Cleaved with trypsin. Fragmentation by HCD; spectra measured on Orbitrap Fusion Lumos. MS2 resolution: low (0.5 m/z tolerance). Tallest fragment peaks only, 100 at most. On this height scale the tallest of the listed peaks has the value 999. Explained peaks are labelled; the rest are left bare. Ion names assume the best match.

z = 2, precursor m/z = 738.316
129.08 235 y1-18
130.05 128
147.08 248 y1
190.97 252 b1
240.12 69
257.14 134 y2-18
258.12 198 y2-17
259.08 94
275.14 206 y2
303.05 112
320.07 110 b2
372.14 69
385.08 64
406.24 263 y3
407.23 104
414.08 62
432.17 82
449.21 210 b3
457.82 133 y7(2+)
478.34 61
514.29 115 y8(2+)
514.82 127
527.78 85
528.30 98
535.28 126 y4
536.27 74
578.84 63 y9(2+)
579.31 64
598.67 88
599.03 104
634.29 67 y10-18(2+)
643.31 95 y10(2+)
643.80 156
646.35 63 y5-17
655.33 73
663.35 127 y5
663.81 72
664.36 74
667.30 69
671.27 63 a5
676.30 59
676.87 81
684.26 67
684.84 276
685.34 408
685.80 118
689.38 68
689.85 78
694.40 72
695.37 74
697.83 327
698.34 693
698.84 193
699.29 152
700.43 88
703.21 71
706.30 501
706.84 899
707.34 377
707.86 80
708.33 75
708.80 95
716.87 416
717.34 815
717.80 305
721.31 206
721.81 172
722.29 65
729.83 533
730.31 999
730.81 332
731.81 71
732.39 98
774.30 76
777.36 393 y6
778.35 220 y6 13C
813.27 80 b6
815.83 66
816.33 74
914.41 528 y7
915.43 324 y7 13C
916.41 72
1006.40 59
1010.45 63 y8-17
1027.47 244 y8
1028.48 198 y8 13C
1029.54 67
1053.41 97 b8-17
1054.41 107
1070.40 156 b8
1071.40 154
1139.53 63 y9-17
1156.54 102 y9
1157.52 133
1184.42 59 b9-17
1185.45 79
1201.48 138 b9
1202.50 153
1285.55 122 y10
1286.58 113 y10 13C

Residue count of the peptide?
Length: 11 residues.

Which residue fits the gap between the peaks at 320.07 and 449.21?
Between the peaks lies a gap of 129.14, matching glutamate (E), for which the residue mass is 129.04.

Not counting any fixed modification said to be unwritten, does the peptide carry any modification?
Yes, it has carbamylation on the N-terminus and oxidation on M1.

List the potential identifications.
(carb)-M(ox)EELHNQEMQK
Probability: 90%

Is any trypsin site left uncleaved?
Zero missed sites.